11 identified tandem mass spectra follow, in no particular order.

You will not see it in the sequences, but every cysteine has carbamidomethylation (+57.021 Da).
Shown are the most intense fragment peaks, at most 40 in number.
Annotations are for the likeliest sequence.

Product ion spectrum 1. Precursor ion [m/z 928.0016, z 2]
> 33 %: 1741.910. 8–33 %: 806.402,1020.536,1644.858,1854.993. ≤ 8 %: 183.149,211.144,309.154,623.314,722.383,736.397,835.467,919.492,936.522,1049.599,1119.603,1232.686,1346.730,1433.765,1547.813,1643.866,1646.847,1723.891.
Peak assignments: 806.402 = y6 | 919.492 = y7 +I | 1020.536 = y8 +T | 1119.603 = y9 +V | 1232.686 = y10 +L | 1346.730 = y11 +N | 1433.765 = y12 +S | 1547.813 = y13 +N | 1644.858 = y14 +P | 1741.910 = y15 +P | 211.144 = b2 +IP | 623.314 = b6 | 736.397 = b7 +L | 835.467 = b8 +V | 936.522 = b9 +T | 1049.599 = b10 +I | 1723.891 = y15-H2O | 183.149 = a2 | 1854.993 = parent | 309.154 = int(PPN)
Top candidate: IPPNSNLVTIPEEIYR
Estimated confidence: high
Theoretical neutral mass: 1853.9887 Da

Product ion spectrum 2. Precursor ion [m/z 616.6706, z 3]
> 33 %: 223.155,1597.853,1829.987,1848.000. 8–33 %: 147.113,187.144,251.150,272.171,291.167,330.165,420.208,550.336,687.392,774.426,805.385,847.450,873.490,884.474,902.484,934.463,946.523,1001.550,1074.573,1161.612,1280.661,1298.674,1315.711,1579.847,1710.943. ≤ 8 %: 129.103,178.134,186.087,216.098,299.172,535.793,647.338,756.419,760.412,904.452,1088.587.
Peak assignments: 147.113 = y1 +K | 291.167 = y3 +GS | 420.208 = y4 +E | 647.338 = y6 +NI | 760.412 = y7 +L | 847.450 = y8 +S | 946.523 = y9 +V | 1074.573 = y10 +Q | 1161.612 = y11 +S | 1298.674 = y12 +H | 1597.853 = y15 +SLV | 1710.943 = y16 +I | 251.150 = b2 +HI | 550.336 = b5 +SLV | 687.392 = b6 +H | 774.426 = b7 +S | 902.484 = b8 +Q | 1001.550 = b9 +V | 1088.587 = b10 +S | 1315.711 = b12 +LN | 129.103 = y1-H2O | 1280.661 = y12-H2O | 1579.847 = y15-H2O | 756.419 = b7-H2O | 884.474 = b8-H2O | 535.793 = b10-H2O²⁺ | 223.155 = a2 | 1848.000 = parent | 216.098 = int(SQ)
Top candidate: HISLVHSQVSLNIEGSK
Estimated confidence: high
Theoretical neutral mass: 1846.9901 Da

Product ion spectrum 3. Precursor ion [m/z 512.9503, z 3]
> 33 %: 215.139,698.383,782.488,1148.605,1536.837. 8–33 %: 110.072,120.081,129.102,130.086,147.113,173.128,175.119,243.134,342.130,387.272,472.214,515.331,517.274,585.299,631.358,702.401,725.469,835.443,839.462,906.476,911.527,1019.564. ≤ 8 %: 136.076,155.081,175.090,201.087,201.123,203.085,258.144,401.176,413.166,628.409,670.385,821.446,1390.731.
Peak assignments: 147.113 = y1 +K | 702.401 = y6 | 839.462 = y7 +H | 401.176 = b3 +RED | 472.214 = b4 +A | 585.299 = b5 +I | 698.383 = b6 +L | 835.443 = b7 +H | 906.476 = b8 +A | 1019.564 = b9 +L | 1148.605 = b10 +E | 1390.731 = b12 +LE | 129.102 = y1-H2O | 130.086 = y1-NH3 | 258.144 = y2-H2O | 821.446 = y7-H2O | 670.385 = a6 | 1536.837 = parent | 215.139 = int(LE-CO) | 243.134 = int(LE) | 110.072 = Imm-H
Top candidate: REDAILHALELEK
Estimated confidence: high
Theoretical neutral mass: 1535.8308 Da

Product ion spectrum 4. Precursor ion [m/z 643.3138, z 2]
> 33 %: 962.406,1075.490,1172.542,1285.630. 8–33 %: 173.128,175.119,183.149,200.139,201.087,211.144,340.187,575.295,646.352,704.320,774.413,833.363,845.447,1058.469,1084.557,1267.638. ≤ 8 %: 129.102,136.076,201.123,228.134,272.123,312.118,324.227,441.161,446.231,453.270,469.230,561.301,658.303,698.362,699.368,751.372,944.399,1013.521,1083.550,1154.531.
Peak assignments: 175.119 = y1 +R | 446.231 = y4 +AAE | 704.320 = y6 +EE | 833.363 = y7 +E | 962.406 = y8 +E | 1075.490 = y9 +L | 1172.542 = y10 +P | 211.144 = b2 +LP | 324.227 = b3 +L | 453.270 = b4 +E | 944.399 = y8-H2O | 1058.469 = y9-NH3 | 1154.531 = y10-H2O | 183.149 = a2 | 1285.630 = parent | 201.087 = int(EA) | 272.123 = int(EAA) | 340.187 = int(PLE) | 469.230 = int(PLEE)
Top candidate: LPLEEEEAAER
Estimated confidence: fairly high
Theoretical neutral mass: 1284.6198 Da

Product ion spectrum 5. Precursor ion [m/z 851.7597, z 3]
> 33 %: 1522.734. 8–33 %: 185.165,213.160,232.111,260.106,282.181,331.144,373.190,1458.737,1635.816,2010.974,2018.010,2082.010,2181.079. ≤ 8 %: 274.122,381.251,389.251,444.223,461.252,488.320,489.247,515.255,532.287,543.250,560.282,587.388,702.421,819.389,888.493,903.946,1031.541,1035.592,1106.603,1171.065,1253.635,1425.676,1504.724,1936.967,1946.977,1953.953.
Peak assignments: 389.251 = y3 +NKK | 488.320 = y4 +V | 587.388 = y5 +V | 702.421 = y6 +D | 888.493 = y7 +W | 1106.603 = y9 +AF | 1253.635 = y10 +M[Oxidation] | 1425.676 = y12 +GD | 1522.734 = y13 +P | 1635.816 = y14 +L | 903.946 = y16²⁺ +GN | 1953.953 = y17 +F | 2010.974 = y18 +G | 2082.010 = y19 +A | 2181.079 = y20 +V | 1171.065 = y21²⁺ +C | 213.160 = b2 +VL | 373.190 = b3 +C | 1031.541 = b10 | 1458.737 = y13-CH4SO | 1504.724 = y13-H2O | 1946.977 = y18-CH4SO | 2018.010 = y19-CH4SO | 185.165 = a2 | 232.111 = int(CV-CO) | 260.106 = int(CV) | 274.122 = int(LC) | 331.144 = int(CVA)
Top candidate: VLCVAGFGNLPGDM[Oxidation]AFWDVVNKK
Estimated confidence: high
Theoretical neutral mass: 2552.2556 Da

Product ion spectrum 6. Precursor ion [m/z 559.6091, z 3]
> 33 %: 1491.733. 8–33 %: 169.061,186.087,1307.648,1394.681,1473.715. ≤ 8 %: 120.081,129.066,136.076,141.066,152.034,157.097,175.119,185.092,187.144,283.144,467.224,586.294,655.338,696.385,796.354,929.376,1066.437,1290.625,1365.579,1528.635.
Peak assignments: 175.119 = y1 +R | 696.385 = y5 | 1307.648 = y10 | 1394.681 = y11 +S | 1491.733 = y12 +P | 186.087 = b2 +GQ | 467.224 = b5 +PSP | 1290.625 = y10-NH3 | 1473.715 = y12-H2O | 169.061 = b2-NH3 | 157.097 = int(PS-CO) | 185.092 = int(PS) | 120.081 = Imm-F
Top candidate: GQPSPNREDFNFLR
Estimated confidence: fairly high
Theoretical neutral mass: 1675.8067 Da

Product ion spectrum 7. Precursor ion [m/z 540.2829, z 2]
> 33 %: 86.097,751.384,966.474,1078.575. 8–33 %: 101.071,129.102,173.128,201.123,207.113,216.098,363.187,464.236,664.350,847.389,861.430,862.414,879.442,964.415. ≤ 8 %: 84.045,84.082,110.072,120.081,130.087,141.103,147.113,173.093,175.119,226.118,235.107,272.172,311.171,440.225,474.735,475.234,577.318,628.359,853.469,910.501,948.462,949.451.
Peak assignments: 147.113 = y1 +K | 363.187 = y3 +SE | 464.236 = y4 +T | 577.318 = y5 +L | 664.350 = y6 +S | 751.384 = y7 +S | 879.442 = y8 +Q | 440.225 = y8²⁺ | 966.474 = y9 +S | 201.123 = b2 +IS | 129.102 = y1-H2O | 130.087 = y1-NH3 | 861.430 = y8-H2O | 862.414 = y8-NH3 | 948.462 = y9-H2O | 949.451 = y9-NH3 | 474.735 = y9-H2O²⁺ | 311.171 = b3-H2O | 173.128 = a2 | 216.098 = int(SQ) | 84.045 = Imm-E-H2O | 84.082 = Imm-K-NH3 | 86.097 = Imm-L/I | 101.071 = Imm-Q
Top candidate: ISQSSLTSEK
Estimated confidence: high
Theoretical neutral mass: 1078.5506 Da

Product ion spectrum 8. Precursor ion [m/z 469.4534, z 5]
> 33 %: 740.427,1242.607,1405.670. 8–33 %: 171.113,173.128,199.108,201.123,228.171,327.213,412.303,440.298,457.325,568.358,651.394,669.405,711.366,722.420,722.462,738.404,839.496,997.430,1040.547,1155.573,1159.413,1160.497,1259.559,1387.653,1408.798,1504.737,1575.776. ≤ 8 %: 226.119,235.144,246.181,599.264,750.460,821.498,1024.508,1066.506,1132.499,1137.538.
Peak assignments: 246.181 = y2 +VK | 1040.547 = y9 | 1155.573 = y10 +D | 1242.607 = y11 +S | 1405.670 = y12 +Y | 1504.737 = y13 +V | 1575.776 = y14 +A | 327.213 = b3 +RLG | 440.298 = b4 +I | 568.358 = b5 +Q | 669.405 = b6 +T | 228.171 = y2-H2O | 1387.653 = y12-H2O | 651.394 = b6-H2O | 750.460 = b7-H2O | 821.498 = b8-H2O | 412.303 = a4 | 171.113 = int(LG) | 173.128 = int(TV-CO) | 201.123 = int(TV)
Top candidate: RLGIQTVAVYSDADRDSLHVK
Estimated confidence: high
Theoretical neutral mass: 2342.2343 Da

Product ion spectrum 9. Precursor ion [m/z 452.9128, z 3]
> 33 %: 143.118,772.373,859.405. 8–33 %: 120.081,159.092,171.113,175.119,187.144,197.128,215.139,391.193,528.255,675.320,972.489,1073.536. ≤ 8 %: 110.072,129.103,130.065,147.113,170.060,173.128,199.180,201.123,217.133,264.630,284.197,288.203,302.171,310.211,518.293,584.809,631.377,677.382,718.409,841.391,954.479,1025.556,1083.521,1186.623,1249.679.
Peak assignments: 175.119 = y1 +R | 391.193 = y3 +SE | 528.255 = y4 +H | 264.630 = y4²⁺ | 675.320 = y5 +F | 772.373 = y6 +P | 859.405 = y7 +S | 972.489 = y8 +L | 1073.536 = y9 +T | 1186.623 = y10 +L | 171.113 = b2 +GL | 284.197 = b3 +L | 841.391 = y7-H2O | 954.479 = y8-H2O | 584.809 = y10-H2O²⁺ | 143.118 = a2 | 173.128 = int(LS-CO) | 187.144 = int(LT-CO) | 197.128 = int(LT-H2O) | 201.123 = int(LS) | 215.139 = int(LT) | 302.171 = int(TLS) | 110.072 = Imm-H | 120.081 = Imm-F
Top candidate: GLLTLSPFHSER
Estimated confidence: high
Theoretical neutral mass: 1355.7197 Da | Protein: 26S proteasome non-ATPase regulatory subunit 2 homolog A (RPN1A, Q9SIV2) | Position in protein: 756-767

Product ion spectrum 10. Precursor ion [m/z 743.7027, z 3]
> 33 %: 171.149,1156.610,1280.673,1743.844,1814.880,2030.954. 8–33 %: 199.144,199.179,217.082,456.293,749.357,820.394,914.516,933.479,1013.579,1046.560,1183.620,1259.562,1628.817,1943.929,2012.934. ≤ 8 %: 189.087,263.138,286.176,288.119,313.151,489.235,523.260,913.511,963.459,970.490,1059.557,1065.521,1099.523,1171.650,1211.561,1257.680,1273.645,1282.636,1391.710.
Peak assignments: 523.260 = y4 | 749.357 = y6 +PE | 820.394 = y7 +A | 933.479 = y8 +I | 1046.560 = y9 +L | 1183.620 = y10 +H | 1280.673 = y11 +P | 1628.817 = y14 +GYQ | 1743.844 = y15 +D | 1814.880 = y16 +A | 1943.929 = y17 +E | 2030.954 = y18 +S | 1065.521 = y19²⁺ +V | 199.144 = b2 +VV | 286.176 = b3 +S | 963.459 = y17-H2O²⁺ | 2012.934 = y18-H2O | 171.149 = a2 | 189.087 = int(SE-CO) | 217.082 = int(SE) | 288.119 = int(SEA)
Top candidate: VVSEADGYQPHLIAPEQGYR
Estimated confidence: high
Theoretical neutral mass: 2228.0862 Da | Protein: Phragmoplastin DRP1C (DRP1C, Q8LF21) | Position in protein: 390-409

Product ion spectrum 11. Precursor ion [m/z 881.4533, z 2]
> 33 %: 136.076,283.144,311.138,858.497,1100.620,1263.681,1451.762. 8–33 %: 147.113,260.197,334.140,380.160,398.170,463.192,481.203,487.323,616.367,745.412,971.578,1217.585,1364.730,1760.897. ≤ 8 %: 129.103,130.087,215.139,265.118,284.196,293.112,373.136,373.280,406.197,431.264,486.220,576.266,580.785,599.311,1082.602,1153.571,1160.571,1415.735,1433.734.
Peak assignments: 147.113 = y1 +K | 260.197 = y2 +I | 373.280 = y3 +I | 487.323 = y4 +N | 616.367 = y5 +E | 745.412 = y6 +E | 858.497 = y7 +L | 971.578 = y8 +L | 1100.620 = y9 +E | 1263.681 = y10 +Y | 1364.730 = y11 +T | 1451.762 = y12 +S | 311.138 = b2 +FY | 398.170 = b3 +S | 129.103 = y1-H2O | 130.087 = y1-NH3 | 1082.602 = y9-H2O | 380.160 = b3-H2O | 481.203 = b4-H2O | 283.144 = a2 | 265.118 = int(TY) | 293.112 = int(YE) | 373.136 = int(EEN) | 406.197 = int(YEL) | 486.220 = int(LEEN) | 136.076 = Imm-Y
Top candidate: FYSTYELLEENIIK
Estimated confidence: high
Theoretical neutral mass: 1760.8873 Da

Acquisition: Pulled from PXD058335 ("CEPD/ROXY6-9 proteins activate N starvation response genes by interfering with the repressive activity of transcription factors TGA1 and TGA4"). Organism: Arabidopsis thaliana. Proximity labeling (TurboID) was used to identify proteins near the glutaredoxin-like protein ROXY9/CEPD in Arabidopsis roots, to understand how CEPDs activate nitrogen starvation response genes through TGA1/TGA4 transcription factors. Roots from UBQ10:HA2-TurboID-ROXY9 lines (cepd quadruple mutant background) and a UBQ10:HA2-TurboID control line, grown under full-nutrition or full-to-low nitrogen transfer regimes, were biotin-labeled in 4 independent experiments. Protein digestion was performed with trypsin. Measured on Q Exactive HF. The peak lists were processed by MaxQuant, which moves fragments of known charge to their 1+ m/z.